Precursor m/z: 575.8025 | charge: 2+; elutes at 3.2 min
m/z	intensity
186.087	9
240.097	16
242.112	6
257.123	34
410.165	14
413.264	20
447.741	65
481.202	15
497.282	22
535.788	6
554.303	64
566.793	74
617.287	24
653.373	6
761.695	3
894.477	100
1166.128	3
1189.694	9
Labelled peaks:
b2+	186.087
b3-NH3+	240.097
internal-PGS	242.112
b3+	257.123
y10++	447.741
b6-NH3+	481.202
y5+	497.282
y6+	554.303
precursor-H2O++	566.793
y7+	653.373
y10+	894.477
Rank 1: QGAPGSVGPAGPR
Confidence: 0.90
Mods: none | Error: +1.2 ppm | Cleavages seen: 5 of 12 | Protein match: Collagen alpha-2(I) chain (COL1A2, P08123) | Residues: 1041-1053 | Taxon: Homo sapiens | Cleavage: one end was not made by the enzyme | Residues the ladder does not order: Q1-G2, P4-S6, P9-R13

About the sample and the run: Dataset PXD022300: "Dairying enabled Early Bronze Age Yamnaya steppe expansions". The biological source of the sample is Homo sapiens. Sample details: material: dental calculus (ancient). Protease for the digest: trypsin. For these measurements the instrument was Q Exactive HF.